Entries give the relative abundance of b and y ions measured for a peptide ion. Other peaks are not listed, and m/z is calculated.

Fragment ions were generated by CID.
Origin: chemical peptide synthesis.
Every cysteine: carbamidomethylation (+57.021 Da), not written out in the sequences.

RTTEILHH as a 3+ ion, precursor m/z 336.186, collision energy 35
129.582	5	b2(2+)
156.077	22	y1
203.614	16	y3(2+)
244.627	3	b4(2+)
258.156	16	b2
260.156	42	y4(2+)
293.136	13	y2
301.169	3	b5(2+)
324.677	9	y5(2+)
357.711	2	b6(2+)
359.204	17	b3
375.201	1	y6(2+)
406.220	78	y3
426.240	18	b7(2+)
488.246	100	b4
519.304	26	y4
601.330	20	b5
648.346	1	y5
714.414	2	b6

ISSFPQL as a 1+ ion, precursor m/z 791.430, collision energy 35
260.160	1	y2
357.213	100	y3
435.224	2	b4
504.282	11	y4
532.277	1	b5
591.314	7	y5
660.335	13	b6
678.346	4	y6

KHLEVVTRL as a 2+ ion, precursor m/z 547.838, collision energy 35
266.161	2	b2
379.245	2	b3
482.290	8	b8(2+)
483.790	100	y8(2+)
488.319	5	y4
508.288	1	b4
587.388	4	y5
607.356	1	b5
716.430	10	y6
829.514	14	y7
966.573	4	y8